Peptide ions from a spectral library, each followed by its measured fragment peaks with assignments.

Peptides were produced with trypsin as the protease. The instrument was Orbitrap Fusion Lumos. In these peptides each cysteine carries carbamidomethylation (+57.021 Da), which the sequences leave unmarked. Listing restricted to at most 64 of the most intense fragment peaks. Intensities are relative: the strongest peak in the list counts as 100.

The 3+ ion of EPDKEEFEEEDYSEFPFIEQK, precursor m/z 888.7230
761.4193[100.0] (y6)
245.1276[43.2] (internal FP)
386.2026[39.0] (y3-H2O)
710.3002[37.5] (b6-H2O)
487.2557[34.5] (internal PFIE)
857.3672[34.3] (b7-H2O)
574.3187[33.1]
908.4880[32.2] (y7)
563.2454[27.8]
581.2585[27.8] (b5-H2O)
217.1329[23.0] (internal FP-CO)
1359.5229[21.7] (b11-H2O)
1124.5664[19.7] (y9)
517.2987[19.0] (y4)
358.2117[18.7] (internal PFI)
241.0814[18.1] (internal EE-H2O)
258.1443[17.7] (y2-NH3)
692.2886[14.4]
1115.4694[14.2]
986.4089[14.1] (b8-H2O)
404.2141[14.1] (y3)
687.4025[13.7]
259.0927[12.1] (internal EE)
839.3622[10.6]
275.1710[10.5] (y2)
251.1019[10.4] (internal YS)
257.1605[10.0] (y2-H2O)
277.1169[9.3] (internal EF)
664.3629[9.1] (y5)
369.1765[9.1]
1037.5286[8.9] (y8)
1145.5872[8.8]
633.2632[8.7]
728.3176[8.1] (b6)
217.0809[8.1] (internal SE)
1361.5411[7.7]
1341.4978[7.6]
452.2133[7.6] (b4-H2O)
634.3229[6.9]
829.3660[6.6]
615.3146[6.4] (internal PFIEQ)
249.1231[6.3] (internal EF-CO)
392.1961[6.2] (internal FPF)
245.0755[6.2] (internal ED)
356.1077[6.2]
968.4119[6.2]
341.1442[5.9]
821.3400[5.8]
470.2226[5.7] (b4)
743.3936[5.6]
926.5014[5.6]
226.1183[5.6]
199.0703[5.5] (internal SE-H2O)
213.0862[5.4] (internal PD)
701.3602[5.4]
233.0919[5.3] (internal YS-H2O)
227.0658[5.2] (internal ED-H2O)
459.2589[5.2]
327.1671[5.2]
406.1600[5.1] (internal EEF)
830.3832[5.1]
1258.6597[5.0]
683.3004[4.9]
875.3907[4.8]
Confidence in the match: 99%

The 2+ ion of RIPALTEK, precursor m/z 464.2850
927.5618[100.0] (parent)
147.1122[41.8] (y1)
551.3676[34.2] (b5)
634.4032[33.2] (b6-H2O)
129.1015[32.7] (y1-H2O)
781.4563[32.0] (b7)
753.4620[31.6] (a7)
438.2820[28.3] (b4)
652.4139[27.7] (b6)
523.3716[23.7] (a5)
130.0858[23.4] (y1-NH3)
258.1443[19.4] (y2-H2O)
488.2573[18.1]
909.5504[17.6]
624.4183[15.5] (a6)
361.0266[13.8]
658.3679[13.1]
608.3919[12.1]
136.0751[12.0]
102.0542[9.7] (immonium E)
290.1319[9.6]
175.1186[9.1]
278.1529[9.1]
247.1068[8.8]
453.2560[8.2]
377.2025[8.1] (y3)
654.3090[7.7]
276.1553[7.7] (y2)
799.4707[7.6]
351.2025[7.4]
240.1336[6.3]
239.1529[6.1]
601.3409[6.1]
735.4506[5.6]
737.4342[5.5]
270.1921[5.5] (b2)
677.3055[5.4]
606.4119[5.2]
203.1023[5.1] (internal TE-CO)
410.2865[4.9] (a4)
104.0523[4.9]
567.2776[4.8]
225.1703[4.8]
234.1444[4.7]
697.3467[4.5]
294.1807[4.5]
110.0708[4.0]
684.3695[3.8]
279.1340[3.8]
431.0873[3.8]
242.1281[3.8]
218.0993[3.6]
231.0970[3.6] (internal TE)
447.2070[3.4]
242.1955[3.4] (a2)
157.1073[3.3]
419.2106[3.2]
317.1750[3.1]
318.1266[3.0]
149.0701[3.0]
159.1123[3.0]
471.2295[2.9]
763.4512[2.9] (b7-H2O)
167.0813[2.9]
Confidence in the match: 99%

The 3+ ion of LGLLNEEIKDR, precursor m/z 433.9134
903.4510[100.0] (y7)
1016.5348[58.3] (y8)
789.4100[41.1] (y6)
886.4310[36.5] (y7-NH3)
120.0808[35.4]
660.3688[31.2] (y5)
175.1189[27.7] (y1)
147.1129[26.8]
260.1970[25.1]
129.1022[23.1]
531.3251[23.0] (y4)
635.3769[22.8]
347.1027[21.2]
204.0801[20.7]
219.1493[19.8]
143.1179[19.2] (a2)
706.4119[17.8]
171.1128[15.9] (b2)
418.2416[14.9] (y3)
999.5107[14.7] (y8-NH3)
130.0862[13.8]
133.0430[12.7]
263.1026[12.2]
771.4006[11.6] (y6-H2O)
173.1287[11.1]
1186.6455[10.9] (y10)
334.1400[10.8]
520.3500[10.6]
187.0537[10.3]
199.1806[10.2]
376.1877[9.7]
494.1714[9.0]
914.4224[8.1]
228.1343[8.0] (internal LN)
460.2708[7.7]
466.1766[7.6]
290.1461[7.2] (y2)
232.0754[6.7]
136.0757[5.9]
373.2811[5.8]
1129.6199[5.7] (y9)
848.4191[5.5]
262.1406[5.4]
497.1998[5.4]
303.1428[5.0]
244.0933[5.0] (internal NE)
284.1969[4.7] (b3)
476.1609[4.6]
235.1078[4.3]
267.1494[4.3]
762.3601[4.3]
585.3125[4.2] (y10-NH3^2)
183.1129[4.1]
447.2243[4.1]
637.3108[4.0]
247.1444[4.0]
587.2619[3.9]
242.1865[3.8] (internal IK)
579.2606[3.8]
246.1218[3.7]
215.0488[3.7]
239.1136[3.6]
145.0973[3.4]
373.1362[3.4] (internal NEE)
Confidence in the match: 99%

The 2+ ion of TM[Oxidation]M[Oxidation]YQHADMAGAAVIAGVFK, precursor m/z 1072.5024
1340.5098[100.0] (b12)
1347.5459[98.7] (b13-CH4SO)
294.1816[93.3] (y2)
1276.5107[80.6] (b12-CH4SO)
1269.4685[67.0] (b11)
521.3090[64.8] (y5)
450.2725[55.8] (y4)
1446.6160[52.6] (b14-CH4SO)
1457.7627[50.0] (y15)
1320.6973[47.9] (y14)
706.2775[36.9] (b13^2)
634.3929[36.2] (y6)
1411.5491[34.7] (b13)
1283.5507[31.6]
1212.4944[30.2]
1141.4451[29.4]
1249.6501[28.5] (y13)
946.3743[28.4] (b8-CH4SO)
249.0912[27.9] (b2)
824.3651[26.8]
1322.4995[26.6] (b12-H2O)
1148.4520[25.5] (b10-CH4SO)
1010.3768[24.9] (b8)
932.5566[24.7] (y10)
1251.4658[24.4] (b11-H2O)
1382.6195[23.8]
725.3033[23.4]
1312.5093[22.1] (a12)
1008.4951[21.2]
760.3081[21.0] (b6-CH4SO)
1003.5933[20.9] (y11)
1245.4941[20.2]
1134.6344[19.7] (y12)
1258.4937[18.8]
1329.5498[18.5]
882.3733[18.0]
697.2819[17.4]
603.2410[17.4]
959.4798[17.3]
588.2428[17.3]
732.3131[16.8]
831.3470[16.6] (b7-CH4SO)
332.1282[16.1] (b3-CH4SO)
1084.4534[15.9]
1040.5071[15.9] (parent-CH4SO^2)
1077.4102[15.8] (b9-CH4SO)
937.4532[15.4]
393.2500[15.4] (y3)
1248.5271[15.1]
1205.4673[14.9] (b11-CH4SO)
1187.4583[14.8]
396.1263[14.7] (b3)
1194.4487[14.2] (b10-H2O)
276.1708[14.1] (y2-H2O)
733.4617[14.1] (y7)
654.2662[13.7]
1623.7583[13.5]
606.7399[13.2]
1510.6194[12.2] (b14)
517.2092[11.8]
228.1344[11.6] (internal AGV)
1559.6987[11.5] (b15-CH4SO)
804.4978[11.5] (y8)
872.4442[11.1]
Confidence in the match: 99%

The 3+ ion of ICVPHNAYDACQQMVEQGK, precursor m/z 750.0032
877.5240[100.0]
974.5765[94.9]
780.4689[53.3]
237.1234[31.2]
1168.5002[30.7]
975.5681[21.7]
1142.6570[21.1]
721.3499[19.3] (b6)
187.1072[18.6] (y2-NH3)
1788.7681[17.9]
1437.6387[16.2]
812.3935[14.7]
175.1186[14.1]
1267.5760[13.8]
778.3472[13.2]
1087.4746[13.0]
372.1976[12.7]
1105.4852[12.6]
698.2866[12.5]
1526.7192[12.3]
703.3158[11.5]
395.1668[10.9]
691.3392[10.3] (y6)
1070.4749[10.3] (b9)
802.3774[10.0] (y7-NH3)
1404.6282[9.5]
869.4080[9.4]
286.1403[9.4]
274.1218[9.3] (b2)
235.1172[9.2]
1341.5753[9.1]
560.3015[9.0] (y5)
792.3744[9.0] (b7)
693.3203[8.9]
741.3289[8.7]
315.1674[8.7] (y3-NH3)
1099.5516[8.7]
1562.6793[8.4]
1273.5634[8.3]
1606.7615[8.0]
913.3851[8.0]
760.3345[7.9]
215.1029[7.9]
461.2346[7.9] (y4)
204.1341[7.7] (y2)
443.2225[7.4] (y4-H2O)
1141.5002[7.1] (b10)
797.3519[7.0]
272.1707[7.0]
1113.4980[6.9]
1297.5508[6.9]
904.4615[6.9]
227.1026[6.7]
584.3495[6.5]
866.4257[6.5]
798.3442[6.4]
1090.5095[6.3]
199.1071[6.2]
485.2781[6.1]
1274.5828[6.1]
1103.5293[6.0]
332.1940[5.9] (y3)
746.3975[5.9]
711.3289[5.9]
Confidence in the match: 99%